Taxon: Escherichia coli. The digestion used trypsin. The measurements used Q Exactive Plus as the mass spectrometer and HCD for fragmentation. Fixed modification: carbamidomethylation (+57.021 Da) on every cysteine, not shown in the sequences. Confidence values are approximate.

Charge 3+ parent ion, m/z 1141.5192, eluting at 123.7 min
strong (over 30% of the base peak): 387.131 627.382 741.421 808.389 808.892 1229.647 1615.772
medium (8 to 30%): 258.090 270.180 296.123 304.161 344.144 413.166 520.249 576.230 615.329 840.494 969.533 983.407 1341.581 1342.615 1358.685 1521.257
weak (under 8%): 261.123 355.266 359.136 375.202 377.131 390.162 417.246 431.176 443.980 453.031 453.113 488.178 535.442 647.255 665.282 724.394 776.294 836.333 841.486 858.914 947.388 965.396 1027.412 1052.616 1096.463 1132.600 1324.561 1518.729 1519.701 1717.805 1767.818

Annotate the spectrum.
1229.647 y10, 1615.772 y13, 387.131 int. PCE, 808.892 y13^2+ 13C, 808.389 y13^2+, 627.382 y5, 741.421 y6, 258.090 int. PC, 840.494 y7, 1358.685 y11, 1341.581 b12, 413.166 b4-18, 615.329 y10^2+, 983.407 b9, 969.533 y8, 344.144 b3, 304.161 y2, 576.230 b5-18, 1342.615 y22-17^2+, 431.176 b4, 417.246 y3, 1324.561 b12-17, 1132.600 y9, 390.162 int. EPY, 776.294 int. PCEPYE, 858.914 y14^2+, 261.123 int. PY, 665.282 b6, 1518.729 y12, 965.396 b9-18, 359.136 int. TPC, 724.394 y6-17, 375.202 int. NFL, 836.333 b8, 377.131 int. NMM, 488.178 int. TPCE

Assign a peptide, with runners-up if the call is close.
N(deam)DLSYAGNFLNMMFSTPCEPYEVNPILER
Est. probability: 98%

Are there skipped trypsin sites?
None present.

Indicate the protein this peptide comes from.
Citrate synthase (gltA, P0ABH7), residues 190 to 218.